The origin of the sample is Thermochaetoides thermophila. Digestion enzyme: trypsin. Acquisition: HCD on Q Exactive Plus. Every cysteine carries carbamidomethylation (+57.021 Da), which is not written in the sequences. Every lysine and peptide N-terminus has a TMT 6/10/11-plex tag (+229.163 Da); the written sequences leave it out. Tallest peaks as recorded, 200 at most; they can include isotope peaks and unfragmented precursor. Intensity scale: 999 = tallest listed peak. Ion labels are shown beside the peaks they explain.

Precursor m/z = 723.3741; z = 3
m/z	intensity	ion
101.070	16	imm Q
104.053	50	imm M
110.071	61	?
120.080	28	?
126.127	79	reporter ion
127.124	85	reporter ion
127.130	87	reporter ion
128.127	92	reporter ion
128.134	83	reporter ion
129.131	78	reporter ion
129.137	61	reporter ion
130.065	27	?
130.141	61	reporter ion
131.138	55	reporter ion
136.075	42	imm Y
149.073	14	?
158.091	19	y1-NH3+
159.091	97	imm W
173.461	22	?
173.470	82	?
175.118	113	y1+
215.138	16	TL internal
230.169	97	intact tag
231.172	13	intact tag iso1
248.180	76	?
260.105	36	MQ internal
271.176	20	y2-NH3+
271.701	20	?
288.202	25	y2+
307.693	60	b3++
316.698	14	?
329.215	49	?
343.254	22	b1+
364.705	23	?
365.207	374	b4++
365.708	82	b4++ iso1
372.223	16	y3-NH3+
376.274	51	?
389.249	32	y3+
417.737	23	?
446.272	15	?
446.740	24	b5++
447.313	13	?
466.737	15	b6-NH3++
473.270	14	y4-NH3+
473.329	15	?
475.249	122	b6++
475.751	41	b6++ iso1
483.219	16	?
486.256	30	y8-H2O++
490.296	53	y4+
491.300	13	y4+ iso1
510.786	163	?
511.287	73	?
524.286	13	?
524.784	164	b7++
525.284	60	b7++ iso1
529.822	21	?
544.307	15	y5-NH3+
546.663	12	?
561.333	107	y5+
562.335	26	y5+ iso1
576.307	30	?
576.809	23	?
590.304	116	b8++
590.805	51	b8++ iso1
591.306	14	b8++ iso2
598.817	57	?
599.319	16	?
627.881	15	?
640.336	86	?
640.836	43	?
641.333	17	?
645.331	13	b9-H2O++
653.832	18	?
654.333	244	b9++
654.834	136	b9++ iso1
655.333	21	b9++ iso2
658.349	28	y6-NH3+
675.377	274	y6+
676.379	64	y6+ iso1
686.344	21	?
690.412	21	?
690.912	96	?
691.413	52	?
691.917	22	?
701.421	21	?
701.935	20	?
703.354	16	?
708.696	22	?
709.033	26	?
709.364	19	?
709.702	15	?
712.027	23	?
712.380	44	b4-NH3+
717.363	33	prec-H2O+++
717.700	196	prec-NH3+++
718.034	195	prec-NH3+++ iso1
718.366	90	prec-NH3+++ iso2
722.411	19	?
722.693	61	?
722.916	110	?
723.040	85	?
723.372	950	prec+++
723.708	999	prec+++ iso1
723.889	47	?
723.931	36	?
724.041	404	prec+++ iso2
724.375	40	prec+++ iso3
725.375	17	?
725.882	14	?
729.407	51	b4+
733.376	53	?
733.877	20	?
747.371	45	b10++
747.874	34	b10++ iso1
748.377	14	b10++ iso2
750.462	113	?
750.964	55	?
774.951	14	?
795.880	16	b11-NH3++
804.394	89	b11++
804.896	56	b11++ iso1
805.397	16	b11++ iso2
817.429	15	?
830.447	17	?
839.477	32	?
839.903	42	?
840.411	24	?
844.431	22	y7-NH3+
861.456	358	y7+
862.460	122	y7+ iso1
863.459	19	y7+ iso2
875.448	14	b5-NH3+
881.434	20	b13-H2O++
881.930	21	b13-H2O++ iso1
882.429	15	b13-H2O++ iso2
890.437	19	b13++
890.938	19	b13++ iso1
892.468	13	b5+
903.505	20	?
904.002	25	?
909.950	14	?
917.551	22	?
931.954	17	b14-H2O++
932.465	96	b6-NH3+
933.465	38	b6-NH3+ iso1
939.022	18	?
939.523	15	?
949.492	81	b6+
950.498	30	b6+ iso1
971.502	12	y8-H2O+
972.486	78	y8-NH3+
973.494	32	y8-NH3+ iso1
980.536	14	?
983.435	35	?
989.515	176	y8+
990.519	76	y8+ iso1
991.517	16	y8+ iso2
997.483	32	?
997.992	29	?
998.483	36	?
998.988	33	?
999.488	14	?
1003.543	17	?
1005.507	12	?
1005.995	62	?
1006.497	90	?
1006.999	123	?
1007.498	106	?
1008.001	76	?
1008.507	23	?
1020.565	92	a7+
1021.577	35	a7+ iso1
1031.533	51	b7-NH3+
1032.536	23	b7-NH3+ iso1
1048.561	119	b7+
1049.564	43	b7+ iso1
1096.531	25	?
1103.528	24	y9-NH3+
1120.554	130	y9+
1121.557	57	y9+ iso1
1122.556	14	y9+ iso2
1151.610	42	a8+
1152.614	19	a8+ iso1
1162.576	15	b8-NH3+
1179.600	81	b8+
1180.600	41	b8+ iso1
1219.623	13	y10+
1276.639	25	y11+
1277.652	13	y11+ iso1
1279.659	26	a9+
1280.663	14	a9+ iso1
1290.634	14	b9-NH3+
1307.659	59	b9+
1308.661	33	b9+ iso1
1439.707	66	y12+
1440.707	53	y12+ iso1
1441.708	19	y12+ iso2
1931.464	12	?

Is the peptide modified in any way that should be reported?
No, none to report.

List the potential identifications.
{"LRDDYGVMQWNATTLR": "99%"}

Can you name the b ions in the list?
b1, b3, b4, b5, b6, b7, b8, b9, b10, b11 and b13.

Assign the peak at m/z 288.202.
m/z 288.202, ion y2+, the last 2 residues (LR), charge 1+.

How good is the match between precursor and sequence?
We calculate m/z 723.3755, so the error is -2.0 ppm.

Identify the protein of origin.
Gamma-butyrobetaine hydroxylase-like protein (CTHT_0019990, G0S378, Chaetomium thermophilum), residues 144 to 159.